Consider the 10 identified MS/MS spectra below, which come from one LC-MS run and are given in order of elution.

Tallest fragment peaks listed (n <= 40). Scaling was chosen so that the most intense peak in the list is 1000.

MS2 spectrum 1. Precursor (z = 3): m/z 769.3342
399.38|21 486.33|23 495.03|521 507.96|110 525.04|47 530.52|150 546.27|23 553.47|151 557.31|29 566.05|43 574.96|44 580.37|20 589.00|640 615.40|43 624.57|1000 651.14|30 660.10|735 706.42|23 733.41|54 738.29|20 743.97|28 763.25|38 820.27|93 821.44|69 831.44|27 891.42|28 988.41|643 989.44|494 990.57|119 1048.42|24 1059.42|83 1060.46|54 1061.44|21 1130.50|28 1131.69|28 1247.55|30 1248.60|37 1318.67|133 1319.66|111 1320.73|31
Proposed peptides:
1) (+229.16)-QQAGGC(+57.02)GC(+57.02)GAAAPAGGC(+57.02)GC(+57.02)GPR (prob. 0.99)
Backbone bonds with an ion: 12 of 21
Assigned peaks:
- y5, 546.27
- y7, 763.25
- y8, 820.27
- y9, 891.42
- y10, 988.41
- y10^2, 495.03
- y11, 1059.42
- y11^2, 530.52
- y12, 1130.50
- b2, 486.33
- b3, 557.31
- b6, 831.44
- b8, 1048.42
- b9^2, 553.47
- b10^2, 589.00
- b11, 1247.55
- b11^2, 624.57
- b12, 1318.67
- b12^2, 660.10
- b14^2, 743.97
- b11-18^2, 615.40
- y11+i, 1060.46
- b12+i, 1319.66

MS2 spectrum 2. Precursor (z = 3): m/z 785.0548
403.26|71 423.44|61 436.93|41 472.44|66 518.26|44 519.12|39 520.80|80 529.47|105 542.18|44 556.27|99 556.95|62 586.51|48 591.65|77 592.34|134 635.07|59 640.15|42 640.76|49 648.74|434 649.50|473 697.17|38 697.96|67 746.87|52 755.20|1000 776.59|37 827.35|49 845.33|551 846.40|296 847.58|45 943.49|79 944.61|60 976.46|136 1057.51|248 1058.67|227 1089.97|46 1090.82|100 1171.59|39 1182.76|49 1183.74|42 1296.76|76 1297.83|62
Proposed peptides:
1) (+229.16)-LRDEEAPAANPDPTEDLDR (prob. 0.99)
Backbone bonds with an ion: 9 of 18
Assigned peaks:
- y3, 403.26
- y4, 518.26
- y7, 845.33
- y7^2, 423.44
- y9, 1057.51
- y9^2, 529.47
- y10, 1171.59
- b5^2, 436.93
- b6, 943.49
- b6^2, 472.44
- b8^2, 556.27
- b9, 1182.76
- b10, 1296.76
- b10^2, 648.74
- b12^2, 755.20
- b16^2, 976.46
- b18^2, 1089.97
- y7-18, 827.35
- y7+i, 846.40
- b6+i, 944.61
- b9+i, 1183.74
- b10+i, 1297.83

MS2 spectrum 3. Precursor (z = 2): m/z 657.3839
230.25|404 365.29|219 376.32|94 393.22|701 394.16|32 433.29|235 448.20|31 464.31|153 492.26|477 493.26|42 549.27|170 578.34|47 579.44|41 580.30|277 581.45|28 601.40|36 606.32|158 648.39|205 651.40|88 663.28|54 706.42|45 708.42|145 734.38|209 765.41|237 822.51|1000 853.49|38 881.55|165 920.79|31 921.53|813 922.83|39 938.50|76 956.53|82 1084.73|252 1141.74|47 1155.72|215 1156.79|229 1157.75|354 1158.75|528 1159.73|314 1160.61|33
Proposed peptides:
1) (+229.16)-YVGGGAFGK(+229.16) (prob. 0.99)
Backbone bonds with an ion: 8 of 8
Assigned peaks:
- y1, 376.32
- y2, 433.29
- y3, 580.30
- y4, 651.40
- y5, 708.42
- y6, 765.41
- y7, 822.51
- y8, 921.53
- b1, 393.22
- b2, 492.26
- b3, 549.27
- b4, 606.32
- b5, 663.28
- b6, 734.38
- b7, 881.55
- b8, 938.50
- a1, 365.29
- a2, 464.31
- a4, 578.34
- a6, 706.42
- a7, 853.49
- parent-18^2, 648.39
- b1+i, 394.16
- b2+i, 493.26
- y3+i, 581.45

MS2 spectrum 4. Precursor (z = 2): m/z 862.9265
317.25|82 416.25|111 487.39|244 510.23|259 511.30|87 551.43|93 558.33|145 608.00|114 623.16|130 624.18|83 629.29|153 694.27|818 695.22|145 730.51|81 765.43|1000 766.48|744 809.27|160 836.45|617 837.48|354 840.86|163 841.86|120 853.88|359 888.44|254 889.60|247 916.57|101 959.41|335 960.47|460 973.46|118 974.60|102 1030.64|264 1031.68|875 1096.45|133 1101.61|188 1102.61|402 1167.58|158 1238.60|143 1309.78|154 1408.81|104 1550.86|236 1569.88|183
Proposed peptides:
1) (+229.16)-SVAAATGEDAWFDR (prob. 0.99)
Backbone bonds with an ion: 10 of 13
Assigned peaks:
- y4, 623.16
- y5, 694.27
- y6, 809.27
- y9, 1096.45
- y10, 1167.58
- y11, 1238.60
- y12, 1309.78
- y13, 1408.81
- b1, 317.25
- b2, 416.25
- b3, 487.39
- b4, 558.33
- b5, 629.29
- b6, 730.51
- b8, 916.57
- b9, 1031.68
- b10, 1102.61
- b13, 1550.86
- parent-18^2, 853.88
- y5+i, 695.22

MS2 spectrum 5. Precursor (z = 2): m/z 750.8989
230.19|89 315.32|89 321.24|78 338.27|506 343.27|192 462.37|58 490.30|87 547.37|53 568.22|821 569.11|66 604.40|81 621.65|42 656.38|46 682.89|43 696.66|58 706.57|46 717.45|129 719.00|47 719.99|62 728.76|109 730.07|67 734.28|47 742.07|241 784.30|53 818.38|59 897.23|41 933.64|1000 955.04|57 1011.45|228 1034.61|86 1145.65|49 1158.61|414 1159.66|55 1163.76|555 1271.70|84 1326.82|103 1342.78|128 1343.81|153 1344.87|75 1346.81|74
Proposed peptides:
1) (+229.16)-LFGGLTDTEYR (prob. 0.99)
Backbone bonds with an ion: 10 of 10
Assigned peaks:
- y2, 338.27
- y4, 568.22
- y6, 784.30
- y9, 1011.45
- y10, 1158.61
- b1, 343.27
- b2, 490.30
- b3, 547.37
- b4, 604.40
- b5, 717.45
- b6, 818.38
- b7, 933.64
- b8, 1034.61
- b9, 1163.76
- b10, 1326.82
- y2-17, 321.24
- b9-18, 1145.65
- a1, 315.32
- a2, 462.37
- parent-18^2, 742.07
- y4+i, 569.11
- y10+i, 1159.66

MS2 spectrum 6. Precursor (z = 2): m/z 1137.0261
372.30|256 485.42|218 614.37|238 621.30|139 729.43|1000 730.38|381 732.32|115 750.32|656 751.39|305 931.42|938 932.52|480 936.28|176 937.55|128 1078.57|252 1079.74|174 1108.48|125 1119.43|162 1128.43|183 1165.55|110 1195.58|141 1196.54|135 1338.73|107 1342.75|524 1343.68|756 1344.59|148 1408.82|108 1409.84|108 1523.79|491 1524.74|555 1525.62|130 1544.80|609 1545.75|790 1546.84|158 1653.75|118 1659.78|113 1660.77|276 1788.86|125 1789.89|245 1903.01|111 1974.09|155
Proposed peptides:
1) (+229.16)-AAIEDSDFSTAADEMLDSR (prob. 0.99)
Backbone bonds with an ion: 11 of 18
Assigned peaks:
- y5, 621.30
- y6, 750.32
- y8, 936.28
- y10, 1108.48
- y11, 1195.58
- y12, 1342.75
- y14, 1544.80
- y15, 1659.78
- y16, 1788.86
- b2, 372.30
- b3, 485.42
- b4, 614.37
- b5, 729.43
- b7, 931.42
- b8, 1078.57
- b9, 1165.55
- b12, 1408.82
- b13, 1523.79
- y6-18, 732.32
- b5+i, 730.38
- y6+i, 751.39
- b7+i, 932.52
- b8+i, 1079.74
- y11+i, 1196.54
- b12+i, 1409.84
- b13+i, 1524.74

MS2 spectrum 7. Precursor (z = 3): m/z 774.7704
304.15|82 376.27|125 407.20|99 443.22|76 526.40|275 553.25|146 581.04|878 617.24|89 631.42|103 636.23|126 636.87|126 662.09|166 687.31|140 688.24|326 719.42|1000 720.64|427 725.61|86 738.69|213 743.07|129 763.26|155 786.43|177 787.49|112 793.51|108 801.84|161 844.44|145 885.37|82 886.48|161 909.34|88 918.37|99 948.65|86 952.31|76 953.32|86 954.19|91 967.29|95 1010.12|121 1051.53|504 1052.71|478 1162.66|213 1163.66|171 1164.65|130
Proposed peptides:
1) (+229.16)-AFETC(+57.02)NVPLLTQPFVK(+229.16) (prob. 0.90)
Backbone bonds with an ion: 8 of 15
Assigned peaks:
- y1, 376.27
- y4, 719.42
- y6, 948.65
- y9^2, 636.23
- y11^2, 743.07
- b6, 952.31
- b7, 1051.53
- b9^2, 631.42
- b10^2, 688.24
- b11^2, 738.69
- b12-18^2, 793.51

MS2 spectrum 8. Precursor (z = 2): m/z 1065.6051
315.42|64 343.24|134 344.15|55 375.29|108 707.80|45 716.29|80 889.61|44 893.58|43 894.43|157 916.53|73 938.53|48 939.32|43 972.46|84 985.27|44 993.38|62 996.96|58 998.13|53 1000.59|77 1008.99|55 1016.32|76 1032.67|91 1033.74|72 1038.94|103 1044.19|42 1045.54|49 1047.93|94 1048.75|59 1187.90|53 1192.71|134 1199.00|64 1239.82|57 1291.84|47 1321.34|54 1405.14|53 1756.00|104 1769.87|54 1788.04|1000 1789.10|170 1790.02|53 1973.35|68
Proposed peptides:
1) (+229.16)-IPGGATLVFEAELLDISR (prob. 0.90)
Backbone bonds with an ion: 6 of 17
Assigned peaks:
- y3, 375.29
- y8, 916.53
- y9, 1045.54
- y10, 1192.71
- y11, 1291.84
- y17, 1788.04
- y17^2, 894.43
- b1, 343.24
- b8, 938.53
- b15, 1756.00
- y17-18, 1769.87
- a1, 315.42
- y17+i, 1789.10

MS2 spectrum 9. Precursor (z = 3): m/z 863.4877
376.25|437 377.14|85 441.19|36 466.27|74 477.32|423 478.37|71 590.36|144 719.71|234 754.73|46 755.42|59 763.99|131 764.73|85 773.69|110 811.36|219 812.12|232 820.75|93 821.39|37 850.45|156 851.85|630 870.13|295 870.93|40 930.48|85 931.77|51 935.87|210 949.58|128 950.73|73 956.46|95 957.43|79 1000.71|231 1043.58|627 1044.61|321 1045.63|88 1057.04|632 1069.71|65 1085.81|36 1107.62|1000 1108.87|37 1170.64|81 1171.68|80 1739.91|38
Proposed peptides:
1) (+229.16)-QIC(+57.02)ADLLPLGDTLVMEITK(+229.16) (prob. 0.90)
Backbone bonds with an ion: 8 of 18
Assigned peaks:
- y1, 376.25
- y2, 477.32
- y3, 590.36
- y5, 850.45
- y6, 949.58
- y12^2, 773.69
- b6, 930.48
- b7, 1043.58
- b12^2, 763.99
- b13^2, 820.75
- b14^2, 870.13
- b17^2, 1057.04
- b13-18^2, 811.36
- y1+i, 377.14
- y2+i, 478.37
- y6+i, 950.73
- b7+i, 1044.61

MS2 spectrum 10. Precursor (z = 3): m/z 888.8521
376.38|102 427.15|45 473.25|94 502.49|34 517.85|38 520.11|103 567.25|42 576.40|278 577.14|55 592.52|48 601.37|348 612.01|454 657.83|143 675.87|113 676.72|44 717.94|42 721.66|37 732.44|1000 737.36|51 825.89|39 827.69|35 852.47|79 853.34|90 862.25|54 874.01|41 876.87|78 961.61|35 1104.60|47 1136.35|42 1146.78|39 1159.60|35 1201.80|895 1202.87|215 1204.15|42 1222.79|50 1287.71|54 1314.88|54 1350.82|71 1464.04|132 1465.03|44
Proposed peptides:
1) (+229.16)-LPLAIDWLAQLPTDPNSTIK(+229.16) (prob. 0.90)
Backbone bonds with an ion: 10 of 19
Assigned peaks:
- y1, 376.38
- y7^2, 502.49
- y8, 1104.60
- y9, 1201.80
- y9^2, 601.37
- y10, 1314.88
- y10^2, 657.83
- b5, 737.36
- b6, 852.47
- b7^2, 520.11
- b8^2, 576.40
- b9, 1222.79
- b9^2, 612.01
- b10, 1350.82
- b10^2, 675.87
- b11, 1464.04
- b11^2, 732.44
- b19-18^2, 1136.35
- y9+i, 1202.87
- b11+i, 1465.03

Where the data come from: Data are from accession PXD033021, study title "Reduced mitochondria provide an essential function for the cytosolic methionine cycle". Source organism: Paratrimastix pyriformis. Sample details: material: cells; tmt channels: differential centrifugation subcellular fractions (LOPIT). Proteolysis was carried out with trypsin. Instrument: Orbitrap Fusion (fragmentation by CID). Expect fragment mass errors of up to 0.5 m/z.